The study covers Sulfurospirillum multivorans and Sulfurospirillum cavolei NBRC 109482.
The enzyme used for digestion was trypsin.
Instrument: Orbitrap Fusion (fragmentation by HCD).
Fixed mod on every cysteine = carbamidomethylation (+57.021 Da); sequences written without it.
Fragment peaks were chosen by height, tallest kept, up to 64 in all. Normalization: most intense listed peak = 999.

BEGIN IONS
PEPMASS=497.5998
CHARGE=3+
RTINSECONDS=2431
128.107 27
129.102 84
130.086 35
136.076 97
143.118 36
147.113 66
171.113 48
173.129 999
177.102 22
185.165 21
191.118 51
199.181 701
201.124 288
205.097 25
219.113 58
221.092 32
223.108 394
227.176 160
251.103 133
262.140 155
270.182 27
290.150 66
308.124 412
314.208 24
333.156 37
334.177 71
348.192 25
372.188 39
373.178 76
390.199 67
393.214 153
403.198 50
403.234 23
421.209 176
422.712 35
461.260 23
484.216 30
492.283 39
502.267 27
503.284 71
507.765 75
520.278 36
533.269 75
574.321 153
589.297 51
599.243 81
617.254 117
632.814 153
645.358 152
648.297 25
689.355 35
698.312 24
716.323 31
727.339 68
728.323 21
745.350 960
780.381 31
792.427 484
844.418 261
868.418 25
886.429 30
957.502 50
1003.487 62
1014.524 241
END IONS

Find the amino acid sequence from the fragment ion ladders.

For the precursor at m/z 497.5998 in charge state 3+, the neutral mass is 1489.778 Da.

y series, read from the C-terminus, beginning at water plus a proton (19.018):
y1 147.113: +128.095 = K
y2 262.140: +115.027 = D
y4 533.269: +271.129 = possibly D + R
y5 648.297: +115.028 = D
y6 745.350: +97.053 = P
y7 844.418: +99.068 = V
y8 957.502: +113.084 = L/I
y9 1014.524: +57.022 = G
Subtract the last y ion from the whole peptide (MH+): 476.26 = an unread stretch

Here is the b series, read from the N-terminus and starting from a proton (1.007):
b2 227.176: +226.169 = possibly L/I + L/I
b3 314.208: +87.032 = S

b 314.208 plus y 1014.524 differs from the neutral mass plus two protons by 163.06 = Y

These singly charged ions give only part of the sequence: <226.169>SYGLVPD<271.129>DK. I and L are not distinguished.

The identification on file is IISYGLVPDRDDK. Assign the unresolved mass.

- II: calculated 226.168, observed 226.169
- RD: calculated 271.128, observed 271.129
Its calculated mass is 1489.778 Da, and the precursor gives 1489.778.

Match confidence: very strong
What each peak is: {"147.11": "y1 +K", "262.14": "y2 +D", "533.27": "y4 +RD", "648.30": "y5 +D", "745.35": "y6 +P", "373.18": "y6^2", "844.42": "y7 +V", "422.71": "y7^2", "957.50": "y8 +L", "1014.52": "y9 +G", "507.77": "y9^2", "589.30": "y10^2 +Y", "632.81": "y11^2 +S", "689.36": "y12^2 +I", "227.18": "b2 +II", "314.21": "b3 +S", "129.10": "y1-H2O", "130.09": "y1-NH3", "727.34": "y6-H2O", "728.32": "y6-NH3", "199.18": "a2", "143.12": "int. GL-CO", "171.11": "int. GL", "173.13": "int. IS-CO", "201.12": "int. IS", "221.09": "int. YG", "223.11": "int. SY-CO", "251.10": "int. SY", "270.18": "int. GLV", "308.12": "int. SYG", "334.18": "int. YGL", "421.21": "int. ISYG", "484.22": "int. PDRD", "599.24": "int. PDRDD", "136.08": "immonium Y"}